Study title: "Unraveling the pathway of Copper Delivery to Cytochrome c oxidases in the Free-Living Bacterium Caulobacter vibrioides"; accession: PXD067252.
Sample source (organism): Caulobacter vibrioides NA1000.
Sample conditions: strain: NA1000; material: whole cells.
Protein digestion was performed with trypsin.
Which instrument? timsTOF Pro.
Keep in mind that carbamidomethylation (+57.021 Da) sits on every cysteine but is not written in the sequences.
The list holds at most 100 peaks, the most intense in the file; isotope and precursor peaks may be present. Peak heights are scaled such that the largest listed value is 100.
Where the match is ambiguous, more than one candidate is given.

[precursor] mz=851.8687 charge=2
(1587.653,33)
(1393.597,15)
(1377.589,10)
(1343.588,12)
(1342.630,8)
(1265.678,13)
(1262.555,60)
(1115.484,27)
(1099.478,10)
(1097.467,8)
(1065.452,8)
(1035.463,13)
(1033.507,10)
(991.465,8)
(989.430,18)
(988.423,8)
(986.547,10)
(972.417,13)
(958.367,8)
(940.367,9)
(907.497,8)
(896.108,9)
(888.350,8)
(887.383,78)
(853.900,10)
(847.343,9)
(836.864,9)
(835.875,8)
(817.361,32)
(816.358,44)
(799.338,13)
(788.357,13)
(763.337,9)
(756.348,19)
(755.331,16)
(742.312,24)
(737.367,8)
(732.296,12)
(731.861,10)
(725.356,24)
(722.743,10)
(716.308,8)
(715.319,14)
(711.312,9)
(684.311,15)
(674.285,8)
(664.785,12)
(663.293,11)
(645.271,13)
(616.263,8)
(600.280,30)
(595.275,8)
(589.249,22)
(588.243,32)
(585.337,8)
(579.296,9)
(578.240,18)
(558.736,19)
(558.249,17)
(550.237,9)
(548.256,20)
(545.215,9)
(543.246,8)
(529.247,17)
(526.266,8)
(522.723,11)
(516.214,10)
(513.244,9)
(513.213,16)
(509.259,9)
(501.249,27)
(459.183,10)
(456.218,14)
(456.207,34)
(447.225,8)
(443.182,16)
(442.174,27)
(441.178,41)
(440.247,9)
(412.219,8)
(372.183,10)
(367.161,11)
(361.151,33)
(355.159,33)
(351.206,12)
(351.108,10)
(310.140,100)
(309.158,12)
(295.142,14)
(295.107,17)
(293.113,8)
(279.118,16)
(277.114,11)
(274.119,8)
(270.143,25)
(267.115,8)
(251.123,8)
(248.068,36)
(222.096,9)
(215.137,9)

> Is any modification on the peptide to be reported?
None.

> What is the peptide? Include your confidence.
* SCLPAADTPMAFMYQ	high, 99%

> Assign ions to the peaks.
310.140: y2; 887.383: y7; 1262.555: b12; 816.358: b8; 441.178: y3; 248.068: b2; 456.207: internal-PAADT; 361.151: b3; 355.159: internal-PAAD; 588.243: y4; 817.361: b8 isotope; 600.280: b6; 1115.484: b11; 501.249: a5; 589.249: y4 isotope; 529.247: b5; 513.213: internal-AFMY; 1393.597: b13; 715.319: b7; 788.357: a8; 293.113: y2-NH3; 988.423: y8; 1097.467: b11-H2O